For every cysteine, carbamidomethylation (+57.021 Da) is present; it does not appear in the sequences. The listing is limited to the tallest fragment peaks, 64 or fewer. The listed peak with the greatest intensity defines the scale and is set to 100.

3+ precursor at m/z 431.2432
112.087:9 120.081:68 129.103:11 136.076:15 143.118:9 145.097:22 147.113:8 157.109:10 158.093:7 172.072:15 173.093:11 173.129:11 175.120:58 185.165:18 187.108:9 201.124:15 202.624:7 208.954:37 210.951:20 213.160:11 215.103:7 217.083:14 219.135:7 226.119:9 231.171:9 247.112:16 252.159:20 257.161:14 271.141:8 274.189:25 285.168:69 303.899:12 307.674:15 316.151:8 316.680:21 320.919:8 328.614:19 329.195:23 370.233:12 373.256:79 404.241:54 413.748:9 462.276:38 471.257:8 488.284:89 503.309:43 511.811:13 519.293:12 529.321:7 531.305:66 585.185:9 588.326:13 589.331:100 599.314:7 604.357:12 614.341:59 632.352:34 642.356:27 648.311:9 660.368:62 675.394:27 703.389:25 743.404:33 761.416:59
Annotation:
- 175.120: y1
- 274.189: y2
- 373.256: y3
- 488.284: y4
- 589.331: y5
- 660.368: y6
- 761.416: y7
- 285.168: b2
- 531.305: b4
- 632.352: b5
- 316.680: b5 2+
- 703.389: b6
- 157.109: y1-H2O
- 158.093: y1-NH3
- 257.161: y2-NH3
- 471.257: y4-NH3
- 642.356: y6-H2O
- 743.404: y7-H2O
- 614.341: b5-H2O
- 307.674: b5-H2O 2+
- 404.241: a3
- 503.309: a4
- 604.357: a5
- 675.394: a6
- 145.097: int TA-CO
- 173.093: int TA
- 173.129: int VT-CO
- 187.108: int DV-CO
- 201.124: int VT
- 215.103: int DV
- 217.083: int TD
- 316.151: int TDV
- 112.087: imm. R-NH3
- 120.081: imm. F
Leading candidate: RQFVTATDVVR
Reliability: 99%
Elemental formula: C56H94N18O17; Mass error: +2.6 ppm; Bonds covered: 8 of 10; Protein: Plastin-2 (LCP1, P13796); Residues: 347-357; Protein's organism: Homo sapiens; Precursor neutral mass: 1290.708 Da

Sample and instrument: Sampled organism(s): Homo sapiens. Fragmentation was carried out by HCD.